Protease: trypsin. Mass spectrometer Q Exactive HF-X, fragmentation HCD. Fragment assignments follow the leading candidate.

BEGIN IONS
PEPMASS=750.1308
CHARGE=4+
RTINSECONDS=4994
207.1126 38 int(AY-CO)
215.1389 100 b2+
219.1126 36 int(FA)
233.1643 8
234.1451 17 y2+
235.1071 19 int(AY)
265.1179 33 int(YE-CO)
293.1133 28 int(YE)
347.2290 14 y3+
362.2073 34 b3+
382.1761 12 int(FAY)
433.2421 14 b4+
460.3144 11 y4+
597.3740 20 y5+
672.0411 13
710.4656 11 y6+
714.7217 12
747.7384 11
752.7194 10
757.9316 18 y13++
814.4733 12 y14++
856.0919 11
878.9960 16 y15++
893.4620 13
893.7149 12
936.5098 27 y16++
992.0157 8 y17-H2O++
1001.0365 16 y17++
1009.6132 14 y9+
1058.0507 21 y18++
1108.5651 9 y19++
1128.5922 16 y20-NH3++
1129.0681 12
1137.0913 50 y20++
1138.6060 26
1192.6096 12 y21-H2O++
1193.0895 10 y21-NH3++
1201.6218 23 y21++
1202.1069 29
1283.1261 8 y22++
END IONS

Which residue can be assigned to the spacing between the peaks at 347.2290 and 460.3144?
The two peaks differ by 113.0854; this matches leucine or isoleucine (L/I), residue mass 113.0841.

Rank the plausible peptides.
TLFAYEGTNEDELTFKEGEIIHLISK (very strong)

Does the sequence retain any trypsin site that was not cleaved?
Yes, 1; the enzyme did not cut after K16.

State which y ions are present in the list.
y2, y3, y4, y5, y6, y9, y13, y14, y15, y16, y17, y18, y19, y20, y21 and y22.